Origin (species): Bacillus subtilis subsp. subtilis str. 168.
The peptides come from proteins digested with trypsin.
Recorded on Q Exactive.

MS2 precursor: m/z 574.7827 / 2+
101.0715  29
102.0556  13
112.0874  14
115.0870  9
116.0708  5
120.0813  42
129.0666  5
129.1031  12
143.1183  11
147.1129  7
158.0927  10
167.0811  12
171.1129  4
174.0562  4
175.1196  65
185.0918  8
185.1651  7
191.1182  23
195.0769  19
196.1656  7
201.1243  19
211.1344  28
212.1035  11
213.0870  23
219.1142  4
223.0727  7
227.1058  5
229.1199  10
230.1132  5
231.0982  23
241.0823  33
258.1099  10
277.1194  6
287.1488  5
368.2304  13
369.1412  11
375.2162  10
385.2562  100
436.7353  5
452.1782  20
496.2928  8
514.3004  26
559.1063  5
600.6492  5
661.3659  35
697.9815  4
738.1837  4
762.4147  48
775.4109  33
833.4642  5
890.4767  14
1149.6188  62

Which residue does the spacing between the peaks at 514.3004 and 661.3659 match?
The distance between the peaks is 147.0655, which fits the residue mass of phenylalanine (F), 147.0684.

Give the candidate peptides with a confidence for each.
EEQTFEPIR
Assignment confidence: very strong, 99%

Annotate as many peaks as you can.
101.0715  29 [imm. Q]
102.0556  13 [a(1)]
112.0874  14 [imm. R-NH3]
115.0870  9 [n/a]
116.0708  5 [n/a]
120.0813  42 [imm. F]
129.0666  5 [n/a]
129.1031  12 [n/a]
143.1183  11 [n/a]
147.1129  7 [n/a]
158.0927  10 [y(1)-NH3]
167.0811  12 [n/a]
171.1129  4 [n/a]
174.0562  4 [n/a]
175.1196  65 [y(1)]
185.0918  8 [n/a]
185.1651  7 [n/a]
191.1182  23 [n/a]
195.0769  19 [n/a]
196.1656  7 [n/a]
201.1243  19 [n/a]
211.1344  28 [n/a]
212.1035  11 [int QT-H2O]
213.0870  23 [n/a]
219.1142  4 [n/a]
223.0727  7 [n/a]
227.1058  5 [n/a]
229.1199  10 [n/a]
230.1132  5 [int QT]
231.0982  23 [a(2)]
241.0823  33 [b(2)-H2O]
258.1099  10 [int EQ]
277.1194  6 [int FE]
287.1488  5 [n/a]
368.2304  13 [y(3)-NH3]
369.1412  11 [b(3)-H2O]
375.2162  10 [n/a]
385.2562  100 [y(3)]
436.7353  5 [y(7)-H2O²⁺]
452.1782  20 [n/a]
496.2928  8 [y(4)-H2O]
514.3004  26 [y(4)]
559.1063  5 [n/a]
600.6492  5 [n/a]
661.3659  35 [y(5)]
697.9815  4 [n/a]
738.1837  4 [n/a]
762.4147  48 [y(6)]
775.4109  33 [n/a]
833.4642  5 [n/a]
890.4767  14 [y(7)]
1149.6188  62 [n/a]

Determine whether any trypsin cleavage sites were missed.
Missed sites: 0.

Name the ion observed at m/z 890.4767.
At m/z 890.4767 the ion is y(7), which denotes the last 7 residues (QTFEPIR), charge 1+.